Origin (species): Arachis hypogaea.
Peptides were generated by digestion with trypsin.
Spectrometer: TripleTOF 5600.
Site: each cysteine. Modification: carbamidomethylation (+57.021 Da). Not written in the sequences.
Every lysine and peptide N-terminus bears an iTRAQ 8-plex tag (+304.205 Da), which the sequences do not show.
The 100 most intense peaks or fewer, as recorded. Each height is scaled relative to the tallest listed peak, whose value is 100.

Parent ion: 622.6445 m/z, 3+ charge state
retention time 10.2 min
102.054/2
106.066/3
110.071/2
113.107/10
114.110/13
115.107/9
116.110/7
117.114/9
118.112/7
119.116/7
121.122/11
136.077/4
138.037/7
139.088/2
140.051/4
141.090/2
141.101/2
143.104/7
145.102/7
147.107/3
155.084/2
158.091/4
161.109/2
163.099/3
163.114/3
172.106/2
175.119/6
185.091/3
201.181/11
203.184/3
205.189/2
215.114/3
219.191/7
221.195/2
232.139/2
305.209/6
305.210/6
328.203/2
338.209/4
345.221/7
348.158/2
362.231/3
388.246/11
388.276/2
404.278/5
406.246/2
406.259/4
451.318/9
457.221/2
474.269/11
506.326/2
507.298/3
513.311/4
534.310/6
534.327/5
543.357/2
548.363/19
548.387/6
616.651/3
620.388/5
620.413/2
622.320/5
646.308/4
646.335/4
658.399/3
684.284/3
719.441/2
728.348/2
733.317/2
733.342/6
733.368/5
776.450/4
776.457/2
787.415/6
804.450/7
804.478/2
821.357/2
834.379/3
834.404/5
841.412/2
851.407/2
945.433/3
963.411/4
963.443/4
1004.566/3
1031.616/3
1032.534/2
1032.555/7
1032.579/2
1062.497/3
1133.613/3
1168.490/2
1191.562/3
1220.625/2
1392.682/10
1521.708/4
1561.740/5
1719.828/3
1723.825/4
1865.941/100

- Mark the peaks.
  y1 +R 175.12, y2 +G 232.14, y3 +L 345.22, y4 +E 474.27, y6 +GD 646.31, y7 +S 733.34, y8 +T 834.40, y9 +E 963.44, y10 +V 1062.50, y11 +E 1191.56, b1 +V 404.28, b3++ +RD 338.21, b4 +E 804.45, b6 +VE 1032.56, b7 +T 1133.61, b8 +S 1220.63, b10 +GD 1392.68, b11 +E 1521.71, y1-NH3 158.09, y2-NH3 215.11, y3-NH3 328.20, y4-NH3 457.22, y9-H2O 945.43, b2-NH3 543.36, b3-NH3 658.40, b4-NH3 787.42, a4 776.45, a6 1004.57, prec-H2O+++ 616.65, prec 1865.94, imm(E) 102.05, intact tag 305.21, tag reporter 113.11, tag reporter 114.11, tag reporter 115.11, tag reporter 116.11, tag reporter 117.11, tag reporter 118.11, tag reporter 119.12, tag reporter 121.12

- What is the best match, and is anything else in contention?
  VRDEVETSGDELGR
Confidence: almost certain

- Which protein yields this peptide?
  AAA+ ATPase domain-containing protein (Ahy_A07g036644, A0A445CGP0), residues 112 to 125 (not unique: other genes encoding it, 1).

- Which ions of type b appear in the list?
  b1, b3, b4, b6, b7, b8, b10 and b11.